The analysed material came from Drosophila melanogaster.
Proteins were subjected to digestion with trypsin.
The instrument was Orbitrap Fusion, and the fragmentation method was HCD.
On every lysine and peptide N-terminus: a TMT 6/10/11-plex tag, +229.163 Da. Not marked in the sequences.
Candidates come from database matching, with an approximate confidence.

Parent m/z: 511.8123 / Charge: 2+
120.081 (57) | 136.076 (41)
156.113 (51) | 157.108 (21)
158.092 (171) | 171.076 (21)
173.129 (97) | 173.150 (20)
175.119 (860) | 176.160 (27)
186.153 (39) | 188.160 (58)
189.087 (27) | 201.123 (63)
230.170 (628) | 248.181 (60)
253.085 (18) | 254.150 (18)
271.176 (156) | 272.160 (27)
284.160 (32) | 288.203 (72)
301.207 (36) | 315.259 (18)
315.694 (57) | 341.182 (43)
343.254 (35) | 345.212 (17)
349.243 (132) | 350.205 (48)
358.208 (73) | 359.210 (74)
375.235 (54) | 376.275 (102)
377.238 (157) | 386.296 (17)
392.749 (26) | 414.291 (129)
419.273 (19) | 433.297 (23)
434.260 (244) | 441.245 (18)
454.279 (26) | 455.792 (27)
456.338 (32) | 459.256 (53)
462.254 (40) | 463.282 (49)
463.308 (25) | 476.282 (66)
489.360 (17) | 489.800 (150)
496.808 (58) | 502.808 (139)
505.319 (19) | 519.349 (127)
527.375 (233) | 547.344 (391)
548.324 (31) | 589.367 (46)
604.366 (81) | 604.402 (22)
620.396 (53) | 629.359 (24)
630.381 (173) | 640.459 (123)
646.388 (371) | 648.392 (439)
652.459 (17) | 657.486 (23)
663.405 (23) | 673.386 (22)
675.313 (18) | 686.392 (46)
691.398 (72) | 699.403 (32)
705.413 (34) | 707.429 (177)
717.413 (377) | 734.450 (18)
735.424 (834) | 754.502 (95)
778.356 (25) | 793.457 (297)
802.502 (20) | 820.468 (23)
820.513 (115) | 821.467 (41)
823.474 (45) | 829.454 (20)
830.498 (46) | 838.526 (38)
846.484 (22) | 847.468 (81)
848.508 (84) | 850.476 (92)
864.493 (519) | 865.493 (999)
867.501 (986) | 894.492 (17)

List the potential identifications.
{"FGLTSIR": 0.99}

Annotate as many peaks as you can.
120.081 Imm-F; 157.108 y1-H2O; 158.092 y1-NH3; 171.076 int(TS-H2O); 173.129 int(SI-CO); 175.119 y1; 189.087 int(TS); 201.123 int(SI); 230.170 cleaved tag; 254.150 int(GLT-H2O); 271.176 y2-NH3; 272.160 int(GLT); 288.203 y2; 349.243 a1; 358.208 y3-NH3; 375.235 y3; 377.238 b1; 434.260 b2; 459.256 y4-NH3; 476.282 y4; 502.808 p-H2O++; 519.349 a3; 547.344 b3; 589.367 y5; 620.396 a4; 629.359 y6-NH3; 630.381 b4-H2O; 646.388 y6; 648.392 b4; 707.429 a5; 717.413 b5-H2O; 735.424 b5; 820.513 a6; 830.498 b6-H2O; 848.508 b6